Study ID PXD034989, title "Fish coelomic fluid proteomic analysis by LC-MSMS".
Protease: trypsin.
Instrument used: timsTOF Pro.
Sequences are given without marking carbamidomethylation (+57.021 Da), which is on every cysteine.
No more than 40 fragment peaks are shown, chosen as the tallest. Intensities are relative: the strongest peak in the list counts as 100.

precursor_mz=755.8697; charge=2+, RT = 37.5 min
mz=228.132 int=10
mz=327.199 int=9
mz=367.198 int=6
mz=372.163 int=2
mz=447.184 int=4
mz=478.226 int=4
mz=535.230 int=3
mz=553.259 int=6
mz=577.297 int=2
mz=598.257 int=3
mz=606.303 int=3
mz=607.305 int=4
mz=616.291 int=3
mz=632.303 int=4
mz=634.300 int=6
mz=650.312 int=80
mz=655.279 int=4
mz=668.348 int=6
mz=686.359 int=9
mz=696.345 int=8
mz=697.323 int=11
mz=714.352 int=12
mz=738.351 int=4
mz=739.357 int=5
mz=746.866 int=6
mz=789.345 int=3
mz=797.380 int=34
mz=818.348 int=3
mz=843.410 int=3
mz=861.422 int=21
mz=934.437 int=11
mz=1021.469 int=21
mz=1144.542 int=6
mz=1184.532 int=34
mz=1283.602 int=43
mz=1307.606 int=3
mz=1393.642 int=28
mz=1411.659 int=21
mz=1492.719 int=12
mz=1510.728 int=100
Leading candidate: VQVYSHFPGEYGK
ID confidence: 99%
Precursor error: -0.3 ppm; Explained intensity: 90%; Bonds covered: 10 of 12; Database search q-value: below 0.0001; Stretches of unproven order: G9-E10, G12-K13
Peak assignments: b2 = 228.13, b3 = 327.20, y3 = 367.20, int. SHF = 372.16, int. PGEY = 447.18, y4-H2O = 478.23, int. YSHF = 535.23, y5 = 553.26, b5 = 577.30, y6-H2O = 632.30, y6 = 650.31, a6 = 686.36, b6-H2O = 696.35, b6-NH3 = 697.32, b6 = 714.35, precursor-H2O(2+) = 746.87, y7 = 797.38, b7-H2O = 843.41, b7 = 861.42, y8 = 934.44, y9 = 1021.47, b10 = 1144.54, y10 = 1184.53, y11 = 1283.60, b11 = 1307.61, y12-H2O = 1393.64, y12 = 1411.66, precursor = 1510.73